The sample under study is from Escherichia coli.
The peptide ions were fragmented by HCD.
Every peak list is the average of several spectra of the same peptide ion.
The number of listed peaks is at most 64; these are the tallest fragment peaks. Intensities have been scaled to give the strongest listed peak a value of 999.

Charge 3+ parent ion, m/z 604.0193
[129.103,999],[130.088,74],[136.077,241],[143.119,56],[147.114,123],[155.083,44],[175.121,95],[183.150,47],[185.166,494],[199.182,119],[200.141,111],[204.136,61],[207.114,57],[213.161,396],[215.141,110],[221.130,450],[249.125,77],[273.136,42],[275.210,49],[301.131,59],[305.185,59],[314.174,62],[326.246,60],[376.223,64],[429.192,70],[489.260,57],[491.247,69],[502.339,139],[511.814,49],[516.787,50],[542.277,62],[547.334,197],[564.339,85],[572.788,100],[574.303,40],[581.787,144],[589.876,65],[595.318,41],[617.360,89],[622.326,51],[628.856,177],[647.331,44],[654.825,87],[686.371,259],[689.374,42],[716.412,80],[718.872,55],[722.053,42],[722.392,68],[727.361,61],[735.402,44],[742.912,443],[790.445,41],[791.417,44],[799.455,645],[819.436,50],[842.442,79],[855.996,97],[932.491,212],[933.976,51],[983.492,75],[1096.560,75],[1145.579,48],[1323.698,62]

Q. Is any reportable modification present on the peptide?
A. No modification to report.

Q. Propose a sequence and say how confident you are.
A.
1. VLILDEPTRGVDVGAKK - 0.99

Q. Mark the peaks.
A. y1+ 147.114 | y2+ 275.210 | y5+ 502.339 | y11++ 564.339 | y12++ 628.856 | y13++ 686.371 | y14++ 742.912 | y15++ 799.455 | y16++ 855.996 | b2+ 213.161 | b3+ 326.246 | y1-H2O+ 129.103 | y1-NH3+ 130.088 | y15-H2O++ 790.445 | a2+ 185.166 | internal VDV 314.174

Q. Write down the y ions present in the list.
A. y1, y2, y5, y11, y12, y13, y14, y15 and y16.

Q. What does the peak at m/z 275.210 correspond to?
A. That's y2+ at m/z 275.210, in other words the last 2 residues (KK), charge 1+.